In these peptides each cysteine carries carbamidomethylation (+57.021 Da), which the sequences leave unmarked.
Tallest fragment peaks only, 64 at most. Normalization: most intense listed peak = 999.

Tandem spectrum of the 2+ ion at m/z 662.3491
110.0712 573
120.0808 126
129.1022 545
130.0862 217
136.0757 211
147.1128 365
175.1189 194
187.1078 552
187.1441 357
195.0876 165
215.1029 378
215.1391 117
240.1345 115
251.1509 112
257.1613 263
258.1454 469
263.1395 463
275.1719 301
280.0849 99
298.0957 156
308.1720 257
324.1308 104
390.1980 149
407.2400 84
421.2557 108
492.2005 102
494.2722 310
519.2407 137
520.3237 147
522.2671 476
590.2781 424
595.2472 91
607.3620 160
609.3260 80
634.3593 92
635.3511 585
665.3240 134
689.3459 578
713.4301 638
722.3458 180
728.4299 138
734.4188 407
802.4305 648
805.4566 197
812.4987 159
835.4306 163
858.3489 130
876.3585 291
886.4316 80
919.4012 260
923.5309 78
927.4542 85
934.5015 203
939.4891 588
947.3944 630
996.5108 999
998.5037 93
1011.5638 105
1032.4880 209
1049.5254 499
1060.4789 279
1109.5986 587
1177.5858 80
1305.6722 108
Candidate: DVLGHLVAEDQK, probability 0.99
Molecular formula: C57H94N16O20
Theoretical neutral mass: 1322.6830 Da
Mass error: +0.5 ppm
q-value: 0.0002
Precursor neutral mass: 1322.684 Da
Peptide ends: one end was not made by the enzyme
Peak annotations:
immonium H: 110.07
y1-H2O+: 129.10
y1-NH3+: 130.09
y1+: 147.11
a2+: 187.11
int GH: 195.09
b2+: 215.10
int HL: 251.15
y2-H2O+: 257.16
y2-NH3+: 258.15
y2+: 275.17
int LGH: 308.17
y3+: 390.20
int VLGH: 407.24
int LGHL: 421.26
a5+: 494.27
y4+: 519.24
b5+: 522.27
y5+: 590.28
b6+: 635.35
y6+: 689.35
b7+: 734.42
y7+: 802.43
b8+: 805.46
b9+: 934.50
y8+: 939.49
y9+: 996.51
b10+: 1049.53
y10+: 1109.60
b11+: 1177.59

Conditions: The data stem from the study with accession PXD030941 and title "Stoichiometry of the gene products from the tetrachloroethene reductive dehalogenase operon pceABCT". The enzyme used for digestion was trypsin. Acquisition was done on Orbitrap Exploris 480.